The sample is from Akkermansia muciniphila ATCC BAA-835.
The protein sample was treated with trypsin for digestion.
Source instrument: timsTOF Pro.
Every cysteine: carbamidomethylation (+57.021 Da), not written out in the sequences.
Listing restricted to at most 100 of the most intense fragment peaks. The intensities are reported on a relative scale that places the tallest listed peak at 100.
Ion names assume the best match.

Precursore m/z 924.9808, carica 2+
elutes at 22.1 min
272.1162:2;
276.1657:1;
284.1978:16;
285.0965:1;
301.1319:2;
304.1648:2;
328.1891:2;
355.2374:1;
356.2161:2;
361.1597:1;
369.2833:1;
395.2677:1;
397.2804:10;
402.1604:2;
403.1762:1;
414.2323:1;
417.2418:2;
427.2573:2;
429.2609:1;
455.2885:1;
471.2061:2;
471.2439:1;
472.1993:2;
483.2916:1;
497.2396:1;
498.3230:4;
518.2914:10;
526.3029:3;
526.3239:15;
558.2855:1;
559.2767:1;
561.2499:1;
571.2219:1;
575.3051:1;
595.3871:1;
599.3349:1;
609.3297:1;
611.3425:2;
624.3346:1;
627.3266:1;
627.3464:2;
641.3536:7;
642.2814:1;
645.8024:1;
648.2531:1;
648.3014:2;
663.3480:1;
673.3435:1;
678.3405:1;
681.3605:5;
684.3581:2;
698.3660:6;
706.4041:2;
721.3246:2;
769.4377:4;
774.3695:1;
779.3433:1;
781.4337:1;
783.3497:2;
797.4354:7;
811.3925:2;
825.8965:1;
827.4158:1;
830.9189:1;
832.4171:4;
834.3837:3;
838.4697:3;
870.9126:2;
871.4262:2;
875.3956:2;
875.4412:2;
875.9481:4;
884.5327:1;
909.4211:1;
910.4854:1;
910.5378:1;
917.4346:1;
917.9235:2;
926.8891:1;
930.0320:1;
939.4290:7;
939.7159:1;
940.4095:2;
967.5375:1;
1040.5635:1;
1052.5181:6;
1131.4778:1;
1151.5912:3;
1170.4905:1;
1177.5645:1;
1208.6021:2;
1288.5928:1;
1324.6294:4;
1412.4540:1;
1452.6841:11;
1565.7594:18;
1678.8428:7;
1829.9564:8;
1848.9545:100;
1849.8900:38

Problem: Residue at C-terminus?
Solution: Arginine, R.

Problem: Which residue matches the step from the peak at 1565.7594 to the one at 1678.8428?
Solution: Taking the difference yields 113.0834, in agreement with leucine or isoleucine (L/I), residue mass 113.0841.

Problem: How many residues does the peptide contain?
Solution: Residues: 16.

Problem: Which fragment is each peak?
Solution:
304.1648: y2
417.2418: y3
518.2914: y4
681.3605: y5
939.4290: y7
1052.5181: y8
1151.5912: y9
1208.6021: y10
1452.6841: y12
1565.7594: y13
1678.8428: y14
875.4412: y15^2
284.1978: b3
397.2804: b4
526.3239: b5
641.3536: b6
698.3660: b7
797.4354: b8
910.5378: b9
663.3480: y5-H2O
774.3695: y13-H2O^2
830.9189: y14-H2O^2
624.3346: b6-NH3
369.2833: a4
498.3230: a5
769.4377: a8
1848.9545: p
356.2161: internal LLE
471.2439: internal LLEN[+0.9840]
875.9481: y15^2 13C

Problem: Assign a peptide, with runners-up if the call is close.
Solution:
1. VALLEN[+0.9840]GVLEEYTIER (99%)

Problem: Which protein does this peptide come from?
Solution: Ribonuclease G (Amuc_0541, B2UP09), residues 17 to 32.

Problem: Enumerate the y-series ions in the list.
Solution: y2, y3, y4, y5, y7, y8, y9, y10, y12, y13, y14 and y15.